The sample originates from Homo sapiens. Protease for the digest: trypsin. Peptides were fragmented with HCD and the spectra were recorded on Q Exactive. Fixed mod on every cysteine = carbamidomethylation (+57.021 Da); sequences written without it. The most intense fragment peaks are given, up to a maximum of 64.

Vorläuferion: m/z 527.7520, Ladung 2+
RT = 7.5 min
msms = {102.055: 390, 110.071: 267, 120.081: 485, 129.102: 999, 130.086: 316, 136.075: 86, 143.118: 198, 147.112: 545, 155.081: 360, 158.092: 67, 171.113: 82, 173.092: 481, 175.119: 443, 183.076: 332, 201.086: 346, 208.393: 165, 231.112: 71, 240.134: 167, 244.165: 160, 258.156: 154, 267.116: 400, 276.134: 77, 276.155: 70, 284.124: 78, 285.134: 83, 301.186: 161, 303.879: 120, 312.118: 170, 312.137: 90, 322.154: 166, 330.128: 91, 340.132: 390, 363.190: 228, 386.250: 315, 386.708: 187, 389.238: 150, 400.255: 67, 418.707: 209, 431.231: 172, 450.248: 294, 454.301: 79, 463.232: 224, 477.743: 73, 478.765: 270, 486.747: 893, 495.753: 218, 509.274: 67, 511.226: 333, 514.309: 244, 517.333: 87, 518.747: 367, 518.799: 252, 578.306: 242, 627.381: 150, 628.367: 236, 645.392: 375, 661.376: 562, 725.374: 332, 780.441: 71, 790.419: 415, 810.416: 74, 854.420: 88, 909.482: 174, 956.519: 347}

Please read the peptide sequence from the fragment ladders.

Precursor m/z 527.7520 at 2+ works out to 1053.489 Da neutral mass.

y series (read from the C-terminus; start 19.018, water plus a proton):
y1 175.119: +156.101 = R
y2 322.154: +147.035 = M(+15.99)
y3 450.248: +128.094 = K
y4 578.306: +128.058 = Q
y5 725.374: +147.068 = F
y6 854.420: +129.046 = E
From the last y ion to the intact peptide (MH+): 200.08 = maybe A + E; order not shown

b ladder (N-terminus first), start = proton (1.007):
b2 201.086: +200.079 = maybe A + E; order not shown
b3 330.128: +129.042 = E

Partial sequence: [gap 200.079]EFQKM[Oxidation]R.

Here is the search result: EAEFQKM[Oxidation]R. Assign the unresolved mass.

200.079 Da is EA, whose residues add up to 200.080.
Whole peptide: calculated 1053.491 Da, measured 1053.489.

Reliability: very strong, 99%
Peak labels: {"a1": 102.06, "immonium F": 120.08, "y1-NH3": 158.09, "a2": 173.09, "y1": 175.12, "b2-H2O": 183.08, "b2": 201.09, "y2-CH4SO": 258.16, "b3-H2O": 312.12, "y2": 322.15, "b3": 330.13, "y5++": 363.19, "y3-CH4SO": 386.25, "y6-H2O++": 418.71, "y7-CH4SO++": 431.23, "y3": 450.25, "y7++": 463.23, "p-CH4SO++": 495.75, "y4-CH4SO": 514.31, "p-H2O++": 518.75, "y4": 578.31, "y5-CH4SO": 661.38, "y5": 725.37, "y6-CH4SO": 790.42, "y6": 854.42}